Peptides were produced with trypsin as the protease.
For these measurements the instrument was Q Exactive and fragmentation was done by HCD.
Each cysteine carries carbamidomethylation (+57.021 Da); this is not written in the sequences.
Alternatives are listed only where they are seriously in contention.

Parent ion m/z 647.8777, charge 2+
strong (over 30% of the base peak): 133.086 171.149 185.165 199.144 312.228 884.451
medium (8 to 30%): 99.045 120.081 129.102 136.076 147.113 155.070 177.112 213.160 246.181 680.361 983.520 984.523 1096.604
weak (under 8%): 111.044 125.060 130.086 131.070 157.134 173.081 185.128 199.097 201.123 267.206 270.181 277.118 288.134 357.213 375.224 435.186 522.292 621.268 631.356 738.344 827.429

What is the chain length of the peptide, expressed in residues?
12 amino acid residues.

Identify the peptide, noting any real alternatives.
VVLVGFGTFEVK (confident, 99%)

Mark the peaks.
199.144	b2
171.149	a2
884.451	y8
185.165	int(VL-CO)
312.228	b3
120.081	F immonium
213.160	int(VL)
984.523	y9 iso1
983.520	y9
1096.604	y10
129.102	y1-H2O
680.361	y6
147.113	y1
246.181	y2
522.292	y4
827.429	y7
130.086	y1-NH3
277.118	int(FE)
357.213	y3-H2O
375.224	y3
435.186	int(GTFE)
270.181	int(LVG)

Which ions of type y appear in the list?
y1, y2, y3, y4, y6, y7, y8, y9 and y10.